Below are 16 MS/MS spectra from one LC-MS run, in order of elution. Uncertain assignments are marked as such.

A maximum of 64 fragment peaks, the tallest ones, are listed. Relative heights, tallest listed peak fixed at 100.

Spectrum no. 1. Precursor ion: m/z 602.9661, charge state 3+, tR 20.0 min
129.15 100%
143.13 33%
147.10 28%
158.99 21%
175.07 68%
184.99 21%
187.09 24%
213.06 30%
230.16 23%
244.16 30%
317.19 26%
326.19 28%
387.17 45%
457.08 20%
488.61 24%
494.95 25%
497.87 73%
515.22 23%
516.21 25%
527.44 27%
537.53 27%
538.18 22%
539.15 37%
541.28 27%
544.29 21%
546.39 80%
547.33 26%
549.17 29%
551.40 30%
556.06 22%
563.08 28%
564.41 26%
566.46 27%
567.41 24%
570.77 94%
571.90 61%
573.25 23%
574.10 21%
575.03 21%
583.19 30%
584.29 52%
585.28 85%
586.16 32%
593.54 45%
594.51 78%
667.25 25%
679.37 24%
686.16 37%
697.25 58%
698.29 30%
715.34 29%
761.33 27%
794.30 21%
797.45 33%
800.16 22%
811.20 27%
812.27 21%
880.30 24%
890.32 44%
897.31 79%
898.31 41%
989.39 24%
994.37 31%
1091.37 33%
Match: ETIEKNPPPNNGQPDR with an M+1 precursor (0.99)
Molecular formula: C75H120N24O28
Share of listed intensity explained: 34%
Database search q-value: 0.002
Order not shown by the fragments: E1-E4, K5-N6, N11-G12, P14-D15
What each peak is: y(1) 175.07 | y(3) 387.17 | y(9)++ 497.87 | y(4) 515.22 | y(10)++ 546.39 | a(5) 573.25 | b(5)-H2O 583.19 | y(12)++ 667.25 | y(6) 686.16 | b(6)-H2O 697.25 | b(6)-H2O 13C 698.29 | b(6) 715.34 | b(7)-H2O 794.30 | y(7) 800.16 | y(8)-NH3 880.30 | y(8) 897.31 | y(8) 13C 898.31 | y(9) 994.37 | y(10) 1091.37

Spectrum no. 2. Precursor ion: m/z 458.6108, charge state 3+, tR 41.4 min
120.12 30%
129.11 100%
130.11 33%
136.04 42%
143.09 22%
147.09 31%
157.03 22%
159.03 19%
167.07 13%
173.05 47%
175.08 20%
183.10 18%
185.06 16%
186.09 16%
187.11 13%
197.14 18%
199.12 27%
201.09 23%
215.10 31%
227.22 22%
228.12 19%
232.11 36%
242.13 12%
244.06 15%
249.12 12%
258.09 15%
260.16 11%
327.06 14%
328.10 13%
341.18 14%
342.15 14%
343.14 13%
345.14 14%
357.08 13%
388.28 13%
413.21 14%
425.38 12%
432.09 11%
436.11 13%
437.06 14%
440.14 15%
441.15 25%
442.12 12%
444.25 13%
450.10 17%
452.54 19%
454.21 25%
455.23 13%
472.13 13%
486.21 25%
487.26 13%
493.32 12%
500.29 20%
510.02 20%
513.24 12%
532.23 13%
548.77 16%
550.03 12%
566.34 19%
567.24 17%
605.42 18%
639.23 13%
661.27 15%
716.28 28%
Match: EIIHE[Carbamidomethyl]LKPPIK (0.35); else EIIH[Carbamidomethyl]ELKPPIK (0.30); else EIIHELK[Carbamidomethyl]PPIK (0.15); else [Carbamidomethyl]-EIIHELKPPIK (0.10)
What each peak is under the best match: y(1)-H2O 129.11 | y(1) 147.09 | a(2) 215.10 | y(2) 260.16 | y(3) 357.08 | y(4) 454.21 | b(4) 493.32 | y(8)++ 510.02 | y(9)++ 566.34

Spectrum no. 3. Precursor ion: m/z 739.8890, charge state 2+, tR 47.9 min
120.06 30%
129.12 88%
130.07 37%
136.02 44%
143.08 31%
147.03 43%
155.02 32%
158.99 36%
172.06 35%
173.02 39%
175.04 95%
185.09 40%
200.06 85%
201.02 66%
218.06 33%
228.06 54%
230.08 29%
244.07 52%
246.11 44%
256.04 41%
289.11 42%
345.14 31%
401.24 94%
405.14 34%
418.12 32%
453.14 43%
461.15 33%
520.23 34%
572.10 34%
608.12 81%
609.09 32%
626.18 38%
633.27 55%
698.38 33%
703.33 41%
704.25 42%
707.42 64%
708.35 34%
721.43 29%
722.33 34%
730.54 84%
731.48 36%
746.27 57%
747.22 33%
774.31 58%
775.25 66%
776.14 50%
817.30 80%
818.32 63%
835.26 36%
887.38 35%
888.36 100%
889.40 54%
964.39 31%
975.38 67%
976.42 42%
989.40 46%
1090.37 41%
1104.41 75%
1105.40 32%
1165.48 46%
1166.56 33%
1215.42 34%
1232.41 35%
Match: QALSNEQVFTNVK with an M+1 precursor (0.98)
Molecular formula: C64H104N18O22
Share of listed intensity explained: 21%
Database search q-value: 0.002
Order not shown by the fragments: Q1-A2, S4-N5, V8-F9, T10-N11
What each peak is: imm(F) 120.06 | y(1) 147.03 | a(2) 172.06 | b(2) 200.06 | y(2)-H2O 228.06 | y(2) 246.11 | y(4) 461.15 | y(6) 707.42 | y(6) 13C 708.35 | prec-H2O++ 730.54 | y(7) 835.26 | y(8) 964.39 | y(10) 1165.48 | y(10) 13C 1166.56

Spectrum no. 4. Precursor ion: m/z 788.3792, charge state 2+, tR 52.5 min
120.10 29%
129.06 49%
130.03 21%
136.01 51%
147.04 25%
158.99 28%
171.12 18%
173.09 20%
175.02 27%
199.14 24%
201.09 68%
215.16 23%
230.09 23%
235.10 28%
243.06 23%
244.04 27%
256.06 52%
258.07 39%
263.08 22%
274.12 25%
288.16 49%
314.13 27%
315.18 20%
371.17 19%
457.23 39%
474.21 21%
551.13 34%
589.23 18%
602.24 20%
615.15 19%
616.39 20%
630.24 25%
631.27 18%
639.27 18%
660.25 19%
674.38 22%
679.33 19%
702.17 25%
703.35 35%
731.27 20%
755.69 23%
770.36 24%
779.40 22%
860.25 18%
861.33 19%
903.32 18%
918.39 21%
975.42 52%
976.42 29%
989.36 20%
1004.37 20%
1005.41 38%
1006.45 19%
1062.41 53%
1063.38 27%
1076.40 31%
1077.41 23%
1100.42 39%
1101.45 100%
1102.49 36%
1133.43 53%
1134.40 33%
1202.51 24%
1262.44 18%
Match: AELEASDE[Carbamidomethyl]TVADLR (0.45); else AELEASD[Carbamidomethyl]ETVADLR (0.05); else AELEASDETVAD[Carbamidomethyl]LR (0.05)
What each peak is under the best match: a(2) 173.09 | y(1) 175.02 | b(2) 201.09 | y(2) 288.16 | b(3) 314.13 | y(4)-NH3 457.23 | y(4) 474.21 | y(6) 674.38 | prec-H2O++ 779.40 | y(8) 975.42 | y(8) 13C 976.42 | y(9) 1062.41 | y(9) 13C 1063.38 | y(10) 1133.43 | y(10) 13C 1134.40 | y(11) 1262.44

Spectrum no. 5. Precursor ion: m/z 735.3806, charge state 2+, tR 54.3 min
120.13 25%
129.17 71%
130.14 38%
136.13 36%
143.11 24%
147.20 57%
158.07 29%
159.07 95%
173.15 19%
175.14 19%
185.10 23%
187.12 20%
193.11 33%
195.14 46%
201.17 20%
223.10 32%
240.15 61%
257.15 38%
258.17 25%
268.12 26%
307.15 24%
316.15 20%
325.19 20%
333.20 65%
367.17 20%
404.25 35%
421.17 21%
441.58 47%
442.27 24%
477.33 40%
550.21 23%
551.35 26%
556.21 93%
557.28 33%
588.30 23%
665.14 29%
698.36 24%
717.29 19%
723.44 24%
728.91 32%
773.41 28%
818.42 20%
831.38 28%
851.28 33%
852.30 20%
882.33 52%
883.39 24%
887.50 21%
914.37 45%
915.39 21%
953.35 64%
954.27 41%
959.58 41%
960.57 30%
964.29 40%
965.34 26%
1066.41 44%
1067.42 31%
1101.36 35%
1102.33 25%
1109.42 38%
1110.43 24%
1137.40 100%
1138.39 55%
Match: NRID[Carbamidomethyl]PNDALAWK (0.50); else [Carbamidomethyl]-NRIDPNDALAWK (0.25)
What each peak is under the best match: y(1) 147.20 | imm(W) 159.07 | y(2)-NH3 316.15 | y(2) 333.20 | b(3)-NH3 367.17 | y(3) 404.25 | b(8)++ 477.33 | b(4) 556.21 | b(4) 13C 557.28 | y(5) 588.30 | b(7) 882.33 | b(7) 13C 883.39 | y(8) 914.37 | y(8) 13C 915.39 | b(8) 953.35 | b(8) 13C 954.27 | b(9) 1066.41 | b(9) 13C 1067.42 | b(10) 1137.40 | b(10) 13C 1138.39

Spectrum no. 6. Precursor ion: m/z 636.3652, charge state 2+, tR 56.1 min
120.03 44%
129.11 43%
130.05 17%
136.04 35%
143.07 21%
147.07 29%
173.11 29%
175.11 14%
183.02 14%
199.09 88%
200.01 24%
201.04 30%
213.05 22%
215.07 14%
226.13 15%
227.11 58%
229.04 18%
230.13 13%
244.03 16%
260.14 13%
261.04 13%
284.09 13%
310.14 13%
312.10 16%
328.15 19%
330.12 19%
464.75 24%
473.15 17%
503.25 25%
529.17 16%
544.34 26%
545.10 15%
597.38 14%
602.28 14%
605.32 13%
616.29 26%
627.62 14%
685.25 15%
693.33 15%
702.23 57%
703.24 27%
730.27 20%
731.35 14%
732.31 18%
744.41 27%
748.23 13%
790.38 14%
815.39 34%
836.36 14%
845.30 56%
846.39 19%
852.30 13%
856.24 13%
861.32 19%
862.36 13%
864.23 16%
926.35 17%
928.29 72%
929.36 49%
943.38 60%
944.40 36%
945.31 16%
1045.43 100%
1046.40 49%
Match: IITVDQGD[Carbamidomethyl]ILK (0.70)
What each peak is: y(1)-H2O 129.11 | y(1) 147.07 | a(2) 199.09 | b(2) 227.11 | y(2) 260.14 | b(3)-H2O 310.14 | b(3) 328.15 | y(5) 602.28 | y(6) 730.27 | y(7) 845.30 | y(7) 13C 846.39 | y(8) 944.40 | y(8) 13C 945.31 | y(9) 1045.43 | y(9) 13C 1046.40

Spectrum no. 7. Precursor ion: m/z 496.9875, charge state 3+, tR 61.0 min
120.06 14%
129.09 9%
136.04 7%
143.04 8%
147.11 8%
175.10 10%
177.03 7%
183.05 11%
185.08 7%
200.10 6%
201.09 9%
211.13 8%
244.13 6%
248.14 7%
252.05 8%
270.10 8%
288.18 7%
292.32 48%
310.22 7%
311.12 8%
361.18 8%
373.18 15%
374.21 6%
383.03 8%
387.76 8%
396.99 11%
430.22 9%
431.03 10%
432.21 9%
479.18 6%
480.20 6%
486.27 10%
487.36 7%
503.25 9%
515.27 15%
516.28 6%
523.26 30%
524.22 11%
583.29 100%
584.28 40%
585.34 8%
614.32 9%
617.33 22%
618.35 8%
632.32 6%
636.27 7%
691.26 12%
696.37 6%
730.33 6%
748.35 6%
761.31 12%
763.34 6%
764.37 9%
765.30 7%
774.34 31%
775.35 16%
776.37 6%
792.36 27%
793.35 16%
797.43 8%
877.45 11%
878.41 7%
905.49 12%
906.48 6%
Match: LRPGVPATIPLVVR with an M+1 precursor (0.99)
Molecular formula: C69H122N20O16
Share of listed intensity explained: 55%
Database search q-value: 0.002
Order not shown by the fragments: L1-R2, P3-V5
What each peak is: y(1) 175.10 | b(2)-H2O 252.05 | b(2) 270.10 | y(5)++ 292.32 | b(6)++ 311.12 | y(3) 373.18 | b(8)++ 396.99 | y(4) 486.27 | b(5) 523.26 | b(5) 13C 524.22 | y(5) 583.29 | y(5) 13C 584.28 | b(7) 691.26 | y(6) 696.37 | b(8)-H2O 774.34 | b(8)-H2O 13C 775.35 | b(8) 792.36 | b(8) 13C 793.35 | y(7) 797.43 | b(9) 905.49 | b(9) 13C 906.48

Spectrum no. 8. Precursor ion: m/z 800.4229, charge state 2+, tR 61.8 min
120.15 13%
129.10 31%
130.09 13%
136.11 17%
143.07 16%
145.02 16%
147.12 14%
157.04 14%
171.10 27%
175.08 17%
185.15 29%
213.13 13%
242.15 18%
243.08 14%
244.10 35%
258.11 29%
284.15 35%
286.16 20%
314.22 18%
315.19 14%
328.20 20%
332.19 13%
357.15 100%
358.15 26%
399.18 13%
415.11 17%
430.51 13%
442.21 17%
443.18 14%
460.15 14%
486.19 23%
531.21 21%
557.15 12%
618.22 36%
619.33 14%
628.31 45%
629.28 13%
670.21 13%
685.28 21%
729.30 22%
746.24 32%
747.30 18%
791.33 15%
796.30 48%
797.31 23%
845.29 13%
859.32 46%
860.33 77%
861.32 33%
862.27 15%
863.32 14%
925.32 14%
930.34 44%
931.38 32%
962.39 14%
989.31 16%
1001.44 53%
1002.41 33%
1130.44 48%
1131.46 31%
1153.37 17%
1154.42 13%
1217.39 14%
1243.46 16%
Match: [Carbamidomethyl]-IADLEAALQSAQNAK (0.60); else IAD[Carbamidomethyl]LEAALQSAQNAK (0.10)
What each peak is under the best match: y(1)-H2O 129.10 | a(1) 143.07 | y(1) 147.12 | b(1) 171.10 | b(2) 242.15 | y(3) 332.19 | b(3) 357.15 | b(3) 13C 358.15 | a(4) or y(4)-H2O 442.21 | y(4) 460.15 | y(5) 531.21 | y(6) 618.22 | y(6) 13C 619.33 | b(6) 670.21 | y(7) 746.24 | y(7) 13C 747.30 | prec-H2O++ 791.33 | y(8) 859.32 | y(9) 930.34 | y(9) 13C 931.38 | y(10) 1001.44 | y(10) 13C 1002.41 | y(11) 1130.44 | y(11) 13C 1131.46 | y(12) 1243.46

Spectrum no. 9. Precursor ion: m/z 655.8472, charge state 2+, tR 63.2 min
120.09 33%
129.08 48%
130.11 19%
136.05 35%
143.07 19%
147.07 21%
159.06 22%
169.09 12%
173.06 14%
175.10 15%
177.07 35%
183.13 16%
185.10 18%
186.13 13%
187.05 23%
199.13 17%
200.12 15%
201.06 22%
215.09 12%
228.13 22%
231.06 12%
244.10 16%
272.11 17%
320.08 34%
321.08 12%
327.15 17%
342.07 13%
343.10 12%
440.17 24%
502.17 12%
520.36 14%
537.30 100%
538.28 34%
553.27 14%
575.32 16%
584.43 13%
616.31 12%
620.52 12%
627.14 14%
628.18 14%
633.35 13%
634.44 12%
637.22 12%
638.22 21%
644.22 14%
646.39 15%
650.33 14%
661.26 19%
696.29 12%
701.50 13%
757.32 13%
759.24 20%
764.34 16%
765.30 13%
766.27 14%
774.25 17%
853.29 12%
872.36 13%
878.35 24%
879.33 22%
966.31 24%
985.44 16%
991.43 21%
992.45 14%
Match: FD[Carbamidomethyl]LNNIPPAPR (0.35); else [Carbamidomethyl]-FDLNNIPPAPR (0.35)
What each peak is under the best match: y(1) 175.10 | y(2) 272.11 | b(2) 320.08 | y(3) 343.10 | y(4) 440.17 | y(5) 537.30 | y(5) 13C 538.28 | b(5)-NH3 644.22 | y(6) 650.33 | b(5) 661.26 | y(7) 764.34 | b(6) 774.25 | b(7)-H2O 853.29 | y(8) 878.35 | y(9) 991.43 | y(9) 13C 992.45

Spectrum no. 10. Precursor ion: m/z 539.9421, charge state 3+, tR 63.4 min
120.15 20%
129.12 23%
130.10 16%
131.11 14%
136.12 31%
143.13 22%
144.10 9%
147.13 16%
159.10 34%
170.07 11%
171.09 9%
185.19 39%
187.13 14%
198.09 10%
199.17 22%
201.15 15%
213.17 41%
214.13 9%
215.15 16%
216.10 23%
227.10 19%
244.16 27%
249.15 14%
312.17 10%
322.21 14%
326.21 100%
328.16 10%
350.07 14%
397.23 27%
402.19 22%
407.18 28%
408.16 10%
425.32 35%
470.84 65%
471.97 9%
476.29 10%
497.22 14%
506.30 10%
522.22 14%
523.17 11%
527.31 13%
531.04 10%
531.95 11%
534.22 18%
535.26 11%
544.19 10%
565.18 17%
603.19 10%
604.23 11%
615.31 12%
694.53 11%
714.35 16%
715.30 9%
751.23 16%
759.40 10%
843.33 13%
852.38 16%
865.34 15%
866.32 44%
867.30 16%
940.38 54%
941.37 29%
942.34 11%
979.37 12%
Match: [Carbamidomethyl]-TGWYLPEVAHPYK (0.75)
What each peak is: y(1)-H2O 129.12 | imm(Y) 136.12 | y(1) 147.13 | b(2)-H2O 198.09 | b(2) 216.10 | b(3) 402.19 | y(3) 407.18 | y(3) 13C 408.16 | y(8)++ 470.84 | y(9)++ or y(4)-NH3 527.31 | prec-H2O+++ 534.22 | y(4) 544.19 | b(4) 565.18 | y(5) 615.31 | y(6) 714.35 | y(6) 13C 715.30 | y(7) 843.33 | y(8) 940.38 | y(8) 13C 941.37

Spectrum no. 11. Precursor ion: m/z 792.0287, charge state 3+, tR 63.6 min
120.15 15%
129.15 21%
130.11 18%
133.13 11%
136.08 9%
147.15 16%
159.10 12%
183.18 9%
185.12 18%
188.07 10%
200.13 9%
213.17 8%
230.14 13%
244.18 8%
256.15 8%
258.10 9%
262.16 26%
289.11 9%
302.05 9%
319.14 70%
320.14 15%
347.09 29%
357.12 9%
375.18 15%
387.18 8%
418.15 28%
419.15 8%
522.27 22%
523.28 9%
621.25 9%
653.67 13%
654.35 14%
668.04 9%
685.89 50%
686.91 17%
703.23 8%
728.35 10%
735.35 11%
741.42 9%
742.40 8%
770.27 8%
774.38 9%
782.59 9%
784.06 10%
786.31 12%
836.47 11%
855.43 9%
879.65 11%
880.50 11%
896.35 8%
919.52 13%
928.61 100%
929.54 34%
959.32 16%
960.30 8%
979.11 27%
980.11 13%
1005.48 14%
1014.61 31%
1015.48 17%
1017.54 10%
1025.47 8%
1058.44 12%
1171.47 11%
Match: C[Carbamidomethyl]WATPSSDSGD[Carbamidomethyl]KEQFVFIDK (0.50); else C[Carbamidomethyl]WATPSSDSGDK[Carbamidomethyl]EQFVFIDK (0.10); else C[Carbamidomethyl]WATPSSDSGDKE[Carbamidomethyl]QFVFIDK (0.05); else C[Carbamidomethyl]WATPSSD[Carbamidomethyl]SGDKEQFVFIDK (0.05)
What each peak is under the best match: imm(F) 120.15 | a(1) 133.13 | y(1) 147.15 | imm(W) 159.10 | y(3)++ 188.07 | y(2)-H2O 244.18 | y(2) 262.16 | a(2) 319.14 | b(2) 347.09 | y(3) 375.18 | b(3) 418.15 | b(3) 13C 419.15 | y(4) 522.27 | y(4) 13C 523.28 | y(5) 621.25 | b(6) 703.23 | y(12)++ 735.35 | prec-H2O+++ 786.31 | y(14)++ 836.47 | y(7) 896.35 | y(16)++ 928.61 | y(17)++ 979.11 | y(18)++ 1014.61 | y(8) 1025.47

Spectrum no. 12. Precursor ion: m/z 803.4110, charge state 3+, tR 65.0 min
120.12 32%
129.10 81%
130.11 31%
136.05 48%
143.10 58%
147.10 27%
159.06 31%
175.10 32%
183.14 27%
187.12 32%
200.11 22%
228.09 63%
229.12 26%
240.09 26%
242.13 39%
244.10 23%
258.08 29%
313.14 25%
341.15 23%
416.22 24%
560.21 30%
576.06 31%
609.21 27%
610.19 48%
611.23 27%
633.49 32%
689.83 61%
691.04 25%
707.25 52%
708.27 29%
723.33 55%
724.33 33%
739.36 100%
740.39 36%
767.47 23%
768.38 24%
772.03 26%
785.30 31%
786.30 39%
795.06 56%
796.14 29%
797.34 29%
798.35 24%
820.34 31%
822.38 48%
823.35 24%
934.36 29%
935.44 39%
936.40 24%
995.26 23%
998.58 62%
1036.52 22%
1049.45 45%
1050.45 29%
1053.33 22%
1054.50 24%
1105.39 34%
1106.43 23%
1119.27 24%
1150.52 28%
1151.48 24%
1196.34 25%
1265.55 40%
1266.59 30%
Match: EKEPLLQSTNYGNNLFE[Carbamidomethyl]VQK (0.35)
What each peak is: imm(F) 120.12 | y(1)-H2O 129.10 | imm(Y) 136.05 | y(1) 147.10 | b(2)-H2O 240.09 | b(2) 258.08 | y(4) 560.21 | y(5) 707.25 | y(5) 13C 708.27 | b(14)++ 795.06 | prec-H2O+++ 797.34 | y(6) 820.34 | y(7) 934.36 | y(9) 1105.39 | y(9) 13C 1106.43

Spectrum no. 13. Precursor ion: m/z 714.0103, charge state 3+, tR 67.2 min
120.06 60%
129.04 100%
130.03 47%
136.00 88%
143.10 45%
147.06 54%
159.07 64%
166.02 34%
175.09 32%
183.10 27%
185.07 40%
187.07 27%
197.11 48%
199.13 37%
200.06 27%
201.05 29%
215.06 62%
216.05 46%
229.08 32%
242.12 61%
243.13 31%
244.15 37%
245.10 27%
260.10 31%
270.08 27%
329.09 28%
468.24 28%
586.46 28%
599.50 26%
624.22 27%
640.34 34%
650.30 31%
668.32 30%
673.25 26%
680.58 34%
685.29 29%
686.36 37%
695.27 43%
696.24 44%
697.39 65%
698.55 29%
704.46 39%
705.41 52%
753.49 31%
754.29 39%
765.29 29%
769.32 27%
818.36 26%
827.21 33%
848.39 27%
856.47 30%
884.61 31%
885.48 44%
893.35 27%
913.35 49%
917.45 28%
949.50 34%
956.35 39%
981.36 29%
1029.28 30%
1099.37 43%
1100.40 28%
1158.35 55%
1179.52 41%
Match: ELEDM[Oxidation]INDVD[Carbamidomethyl]KDGLGYIK (0.30); else ELEDM[Oxidation]IND[Carbamidomethyl]VDKDGLGYIK (0.30); else [Carbamidomethyl]-ELEDM[Oxidation]INDVDKDGLGYIK (0.05)
What each peak is under the best match: y(1)-H2O 129.04 | imm(Y) 136.00 | y(1) 147.06 | a(2) 215.06 | y(2)-H2O 242.12 | y(2) 260.10 | b(10)++ 624.22 | y(11)++ 640.34 | y(6) 650.30 | y(12)++ 697.39 | y(13)++ 754.29 | y(7) or b(13)-H2O++ 765.29 | y(14)-H2O++ 818.36 | y(8) 893.35 | y(16)++ 949.50

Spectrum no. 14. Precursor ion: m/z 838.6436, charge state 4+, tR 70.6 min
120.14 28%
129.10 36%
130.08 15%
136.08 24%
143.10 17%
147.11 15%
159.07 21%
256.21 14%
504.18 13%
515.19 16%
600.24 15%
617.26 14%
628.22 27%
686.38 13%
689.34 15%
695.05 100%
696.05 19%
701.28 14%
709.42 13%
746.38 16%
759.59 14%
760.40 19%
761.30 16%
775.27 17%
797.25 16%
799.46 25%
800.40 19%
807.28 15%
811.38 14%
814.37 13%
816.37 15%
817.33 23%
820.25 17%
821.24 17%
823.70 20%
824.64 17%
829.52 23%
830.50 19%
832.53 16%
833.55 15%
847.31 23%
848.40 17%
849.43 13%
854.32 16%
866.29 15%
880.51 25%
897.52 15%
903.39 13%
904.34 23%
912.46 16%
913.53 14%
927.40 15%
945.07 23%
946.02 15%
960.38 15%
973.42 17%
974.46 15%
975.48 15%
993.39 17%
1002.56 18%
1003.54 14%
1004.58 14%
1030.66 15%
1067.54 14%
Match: unassigned

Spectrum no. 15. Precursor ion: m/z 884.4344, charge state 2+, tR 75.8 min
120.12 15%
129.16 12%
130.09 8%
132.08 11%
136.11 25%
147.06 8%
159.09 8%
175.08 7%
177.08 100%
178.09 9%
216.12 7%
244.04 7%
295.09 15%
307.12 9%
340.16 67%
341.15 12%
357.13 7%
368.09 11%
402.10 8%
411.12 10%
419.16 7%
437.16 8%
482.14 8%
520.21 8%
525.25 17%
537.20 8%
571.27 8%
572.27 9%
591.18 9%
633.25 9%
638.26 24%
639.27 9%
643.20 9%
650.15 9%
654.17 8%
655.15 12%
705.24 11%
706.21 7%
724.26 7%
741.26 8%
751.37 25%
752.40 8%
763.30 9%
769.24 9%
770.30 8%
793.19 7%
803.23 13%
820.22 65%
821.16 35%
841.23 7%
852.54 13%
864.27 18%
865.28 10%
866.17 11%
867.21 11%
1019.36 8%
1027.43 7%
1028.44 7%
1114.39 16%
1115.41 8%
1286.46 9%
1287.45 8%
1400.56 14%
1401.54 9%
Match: [Carbamidomethyl]-FYNGDSYIILNTYK (0.70)
What each peak is: imm(F) 120.12 | imm(Y) 136.11 | y(1) 147.06 | a(1) 177.08 | a(2) 340.16 | b(2) 368.09 | y(3) 411.12 | b(3) 482.14 | y(4) 525.25 | y(5) 638.26 | y(5) 13C 639.27 | b(5) 654.17 | b(6)-NH3 724.26 | b(6) 741.26 | y(6) 751.37 | y(6) 13C 752.40 | y(8) 1027.43 | y(9) 1114.39 | y(9) 13C 1115.41 | y(11) 1286.46 | y(11) 13C 1287.45 | y(12) 1400.56 | y(12) 13C 1401.54

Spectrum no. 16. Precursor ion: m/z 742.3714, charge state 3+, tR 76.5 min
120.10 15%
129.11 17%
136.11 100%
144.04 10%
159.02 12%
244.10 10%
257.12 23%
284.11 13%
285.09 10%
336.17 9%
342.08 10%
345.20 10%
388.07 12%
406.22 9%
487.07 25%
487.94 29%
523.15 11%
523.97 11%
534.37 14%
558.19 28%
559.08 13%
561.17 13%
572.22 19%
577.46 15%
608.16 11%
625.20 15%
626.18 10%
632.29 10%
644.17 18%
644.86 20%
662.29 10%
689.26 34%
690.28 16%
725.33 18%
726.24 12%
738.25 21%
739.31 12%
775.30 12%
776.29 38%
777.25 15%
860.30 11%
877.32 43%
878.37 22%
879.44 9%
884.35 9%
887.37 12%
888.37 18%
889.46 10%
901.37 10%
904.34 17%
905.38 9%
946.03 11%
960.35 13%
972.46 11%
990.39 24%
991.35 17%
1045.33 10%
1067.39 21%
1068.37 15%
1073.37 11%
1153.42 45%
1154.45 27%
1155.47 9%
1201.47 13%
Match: SEKESLE[Carbamidomethyl]NALYELQQTASK (0.80); else SEKE[Carbamidomethyl]SLENALYELQQTASK (0.05)
What each peak is under the best match: y(1)-H2O 129.11 | imm(Y) 136.11 | b(3) 345.20 | y(4) 406.22 | b(8)++ 487.94 | b(9)++ 523.15 | y(5) or y(9)++ 534.37 | b(5) 561.17 | y(6) 662.29 | y(7) 775.30 | y(13)++ 776.29 | b(7) 860.30 | y(8) 904.34 | y(8) 13C 905.38 | b(9) 1045.33 | y(9) 1067.39 | y(9) 13C 1068.37

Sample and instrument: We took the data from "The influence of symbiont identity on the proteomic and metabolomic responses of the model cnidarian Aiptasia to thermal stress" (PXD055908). In terms of species, the sample is from Exaiptasia diaphana. The study asks how the identity of the dinoflagellate symbiont (native Breviolum minutum versus non-native Symbiodinium microadriaticum or Durusdinium trenchii) shapes the host proteome and metabolome response of the anemone Aiptasia to heat stress. Inoculated anemones were kept at control temperature or ramped to 32 °C, with 5 replicate jars per symbiont and temperature, and the host fraction was analysed. Host fraction separated from symbionts by centrifugation, freeze-dried; proteins from metabolite-extraction pellet by filter-aided prep (SDC, reduction, alkylation, trypsin), C18 desalting; nanoLC C18 gradient, Orbitrap Fusion Lumos DDA top-20 HCD, ion-trap MS2. Sample details: material: host tissue fraction (symbionts removed). Peptides were generated by digestion with trypsin. Recorded with HCD fragmentation (instrument: Orbitrap Fusion Lumos). Fragment m/z values are accurate only to about 0.5.